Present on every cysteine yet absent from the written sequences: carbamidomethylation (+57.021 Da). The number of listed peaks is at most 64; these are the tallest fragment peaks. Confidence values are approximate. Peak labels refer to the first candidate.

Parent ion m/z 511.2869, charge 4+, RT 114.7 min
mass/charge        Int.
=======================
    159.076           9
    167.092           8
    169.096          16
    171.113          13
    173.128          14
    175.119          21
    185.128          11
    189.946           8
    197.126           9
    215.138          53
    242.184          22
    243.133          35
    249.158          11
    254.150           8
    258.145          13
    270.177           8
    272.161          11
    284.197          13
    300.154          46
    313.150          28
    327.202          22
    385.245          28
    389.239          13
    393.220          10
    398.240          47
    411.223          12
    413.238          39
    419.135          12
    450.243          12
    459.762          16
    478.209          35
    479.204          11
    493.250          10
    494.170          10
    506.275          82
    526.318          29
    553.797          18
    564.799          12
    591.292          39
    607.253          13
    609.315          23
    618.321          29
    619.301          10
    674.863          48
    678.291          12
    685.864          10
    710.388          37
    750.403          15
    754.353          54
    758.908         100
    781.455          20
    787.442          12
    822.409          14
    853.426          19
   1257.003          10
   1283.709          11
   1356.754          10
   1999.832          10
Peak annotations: 506.275 (y(14)+++); 215.138 (a(2)); 674.863 (y(12)++); 300.154 (b(3)); 413.238 (b(4)); 710.388 (y(13)++); 243.133 (b(2)); 526.318 (b(5)); 618.321 (y(11)++); 385.245 (a(4)); 609.315 (y(11)-H2O++); 781.455 (y(7)); 553.797 (y(10)++); 459.762 (y(8)++); 169.096 (PA internal); 750.403 (y(14)-NH3++); 389.239 (y(3)); 171.113 (GI internal); 258.145 (y(2)-H2O); 284.197 (GII internal); 411.223 (PALE internal); 450.243 (y(12)+++); 185.128 (AL internal); 272.161 (a(3))
Suggested sequence: LEGIIPALETSHALAHLEK, secure, 99%
Elemental formula: C92H152N24O28
Intensity explained: 50%
Bond coverage: 11 of 18
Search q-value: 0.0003
Observed mass: 2041.118 Da

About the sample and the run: Species of origin: Arabidopsis thaliana. Digested with trypsin.